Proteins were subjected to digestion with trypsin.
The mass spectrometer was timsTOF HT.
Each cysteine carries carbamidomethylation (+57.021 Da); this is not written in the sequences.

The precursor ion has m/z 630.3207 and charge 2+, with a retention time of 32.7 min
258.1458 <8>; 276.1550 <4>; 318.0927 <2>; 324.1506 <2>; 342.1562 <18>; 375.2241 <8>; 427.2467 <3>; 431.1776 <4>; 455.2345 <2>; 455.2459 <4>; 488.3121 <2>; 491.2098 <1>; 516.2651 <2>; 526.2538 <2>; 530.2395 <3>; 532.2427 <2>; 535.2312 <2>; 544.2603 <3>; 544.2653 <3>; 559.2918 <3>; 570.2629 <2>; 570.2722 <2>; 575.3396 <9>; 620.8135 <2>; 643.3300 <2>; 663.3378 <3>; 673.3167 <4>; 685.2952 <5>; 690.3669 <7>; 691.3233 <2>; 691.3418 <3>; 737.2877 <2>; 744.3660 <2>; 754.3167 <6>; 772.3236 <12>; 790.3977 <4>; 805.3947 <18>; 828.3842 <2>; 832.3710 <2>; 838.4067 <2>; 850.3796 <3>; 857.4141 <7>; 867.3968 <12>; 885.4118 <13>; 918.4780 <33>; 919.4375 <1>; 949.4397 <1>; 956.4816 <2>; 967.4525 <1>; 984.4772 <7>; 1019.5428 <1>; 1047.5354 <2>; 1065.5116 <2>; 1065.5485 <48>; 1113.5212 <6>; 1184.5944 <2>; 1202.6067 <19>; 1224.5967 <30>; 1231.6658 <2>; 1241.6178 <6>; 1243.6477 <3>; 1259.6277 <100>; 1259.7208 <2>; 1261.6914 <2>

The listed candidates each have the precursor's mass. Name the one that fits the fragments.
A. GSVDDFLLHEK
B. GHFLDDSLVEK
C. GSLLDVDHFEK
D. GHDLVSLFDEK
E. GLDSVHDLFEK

B. b and y ions matched in the spectrum: 4 for A, 16 for B, 5 for C, 5 for D and 4 for E.

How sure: high
Explained peaks: 1259.6277: p; 1065.5485: y9; 918.4780: y8; 1202.6067: y10; 805.3947: y7; 342.1562: b3; 885.4118: b8; 772.3236: b7; 867.3968: b8-H2O; 575.3396: y5; 375.2241: y3; 258.1458: y2-H2O; 984.4772: b9; 690.3669: y6; 857.4141: a8; 754.3167: b7-H2O; 1113.5212: b10; 685.2952: b6; 276.1550: y2; 431.1776: internal-LDDS; 1184.5944: y10-H2O; 1047.5354: y9-H2O; 956.4816: a9; 570.2629: b5; 318.0927: internal-DDS; 488.3121: y4; 491.2098: internal-FLDD